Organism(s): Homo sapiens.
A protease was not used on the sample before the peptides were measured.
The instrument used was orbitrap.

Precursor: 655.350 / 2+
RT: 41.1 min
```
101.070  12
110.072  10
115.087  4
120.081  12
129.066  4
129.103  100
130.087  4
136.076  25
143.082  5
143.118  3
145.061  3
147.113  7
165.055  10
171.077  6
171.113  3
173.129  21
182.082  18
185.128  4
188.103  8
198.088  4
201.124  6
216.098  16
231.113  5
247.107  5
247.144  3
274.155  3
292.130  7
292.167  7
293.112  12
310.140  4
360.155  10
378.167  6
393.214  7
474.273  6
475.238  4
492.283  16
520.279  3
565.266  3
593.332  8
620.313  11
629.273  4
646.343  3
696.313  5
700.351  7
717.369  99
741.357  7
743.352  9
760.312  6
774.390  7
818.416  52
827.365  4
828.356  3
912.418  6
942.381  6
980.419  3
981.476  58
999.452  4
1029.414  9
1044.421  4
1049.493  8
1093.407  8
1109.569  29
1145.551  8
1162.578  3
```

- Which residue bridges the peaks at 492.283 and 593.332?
  gap=101.049; residue=threonine (T); residue mass=101.048

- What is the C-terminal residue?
  Tyrosine (Y).

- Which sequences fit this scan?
  1. TVKYTPPGAGRY 0.99

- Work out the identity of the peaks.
  717.37	y7
981.48	y9
818.42	y8
1109.57	y10
136.08	Y immonium
173.13	a2
182.08	y1
492.28	b4
101.07	internal GA-CO
620.31	y6
593.33	b5
393.21	internal KYT
292.17	internal KY
201.12	b2
474.27	b4-H2O
129.07	internal GA
646.34	parent-H2O++